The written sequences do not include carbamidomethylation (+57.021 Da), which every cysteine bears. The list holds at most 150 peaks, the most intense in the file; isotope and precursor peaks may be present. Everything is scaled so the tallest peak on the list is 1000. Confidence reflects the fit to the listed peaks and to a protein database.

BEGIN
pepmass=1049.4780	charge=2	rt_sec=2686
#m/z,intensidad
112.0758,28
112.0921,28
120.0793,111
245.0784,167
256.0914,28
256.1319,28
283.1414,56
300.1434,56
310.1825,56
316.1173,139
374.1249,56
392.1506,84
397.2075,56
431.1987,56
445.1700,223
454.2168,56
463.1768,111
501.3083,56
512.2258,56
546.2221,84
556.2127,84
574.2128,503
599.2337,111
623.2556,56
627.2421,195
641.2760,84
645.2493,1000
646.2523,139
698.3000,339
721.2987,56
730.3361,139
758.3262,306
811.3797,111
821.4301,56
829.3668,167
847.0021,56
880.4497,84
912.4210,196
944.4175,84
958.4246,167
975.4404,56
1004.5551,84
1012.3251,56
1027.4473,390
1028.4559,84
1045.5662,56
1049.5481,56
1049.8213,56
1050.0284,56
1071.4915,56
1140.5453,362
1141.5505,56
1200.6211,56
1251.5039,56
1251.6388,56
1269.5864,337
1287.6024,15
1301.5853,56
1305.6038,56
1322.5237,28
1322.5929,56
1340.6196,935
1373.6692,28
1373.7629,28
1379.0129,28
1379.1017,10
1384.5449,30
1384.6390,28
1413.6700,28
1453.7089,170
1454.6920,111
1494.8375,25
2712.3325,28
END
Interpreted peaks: 645.2493 [b6], 1340.6196 [y12], 574.2128 [b5], 1027.4473 [y9], 1140.5453 [y10], 698.3000 [y6], 1269.5864 [y11], 758.3262 [b7], 445.1700 [b4], 912.4210 [y8], 627.2421 [b6-H2O], 1453.7089 [y13], 829.3668 [b8], 958.4246 [b9], 245.0784 [DE internal], 646.2523 [b6 isotope], 730.3361 [a7], 120.0793 [Imm-F], 811.3797 [y7], 556.2127 [b5-H2O], 641.2760 [y5], 1028.4559 [y9 isotope], 397.2075 [y3], 512.2258 [y4], 623.2556 [y5-H2O], 1071.4915 [b10], 1141.5505 [y10 isotope], 1322.5929 [y12-H2O]
Candidates, best first:
  (-17.03)-QAFDEAIAELDTLGEDSYK	0.99
Mods: cyclisation to pyroglutamate on the N-terminus; Monoisotopic mass: 2096.9426 Da; Error: -0.6 ppm; Intensity explained: 73%; Cleavages seen: 13 of 18; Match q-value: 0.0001

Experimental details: Biological source: Actinidia chinensis. Conditions of this sample: material: extracellular vesicles from pollen; treatment: germinated pollen; medium: germination medium (10% sucrose, boric acid, calcium nitrate). The peptides come from proteins digested with trypsin. Spectra from TripleTOF 6600.